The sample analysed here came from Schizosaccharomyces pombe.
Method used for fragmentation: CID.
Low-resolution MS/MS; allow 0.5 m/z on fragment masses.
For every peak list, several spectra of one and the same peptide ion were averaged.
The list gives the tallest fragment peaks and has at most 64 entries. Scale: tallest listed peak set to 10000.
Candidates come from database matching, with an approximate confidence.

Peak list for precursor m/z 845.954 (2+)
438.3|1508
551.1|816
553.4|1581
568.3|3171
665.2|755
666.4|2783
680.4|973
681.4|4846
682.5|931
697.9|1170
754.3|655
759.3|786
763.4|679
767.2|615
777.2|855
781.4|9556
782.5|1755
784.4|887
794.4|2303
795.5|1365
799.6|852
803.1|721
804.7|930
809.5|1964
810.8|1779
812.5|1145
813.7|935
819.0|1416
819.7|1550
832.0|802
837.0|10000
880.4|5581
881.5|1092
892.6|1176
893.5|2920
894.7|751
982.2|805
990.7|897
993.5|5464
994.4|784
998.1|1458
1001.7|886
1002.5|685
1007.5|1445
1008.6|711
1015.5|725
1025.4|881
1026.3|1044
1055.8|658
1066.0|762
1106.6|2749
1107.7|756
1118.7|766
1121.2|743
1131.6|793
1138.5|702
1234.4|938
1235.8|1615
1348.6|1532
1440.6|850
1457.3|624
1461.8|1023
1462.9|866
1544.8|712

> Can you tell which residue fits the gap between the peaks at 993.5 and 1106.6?
The residue matching the gap of 113.1 is leucine or isoleucine (L/I), residue mass 113.1.

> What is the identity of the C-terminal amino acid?
Lysine, i.e. K.

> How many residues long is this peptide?
The peptide has 15 residues.

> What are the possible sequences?
QTLNQLLVDLDGFSK (confidence 99%)

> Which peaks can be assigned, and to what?
y4 = 438.3; y5 = 553.4; y6 = 666.4; y7 = 781.4; y8 = 880.4; y9 = 993.5; y10 = 1106.6; y12 = 1348.6; y13 = 1461.8; b9 = 1025.4; b10 = 1138.5; y7-H2O = 763.4; b5-NH3 = 568.3; b6-H2O = 680.4; b6-NH3 = 681.4; b7-NH3 = 794.4; b8-H2O = 892.6; b8-NH3 = 893.5; b9-H2O = 1007.5; b11-H2O = 1235.8; b13-NH3 = 1440.6; precursor-H2O++ = 837.0; b6-NH3 13C = 682.5; y7 13C = 782.5; b7-NH3 13C = 795.5; y8 13C = 881.5; y9 13C = 994.4; y10 13C = 1107.7; y13 13C = 1462.9

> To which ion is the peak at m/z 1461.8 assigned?
The peak at m/z 1461.8 is the ion y13, which here means the last 13 residues (LNQLLVDLDGFSK), charge 1+.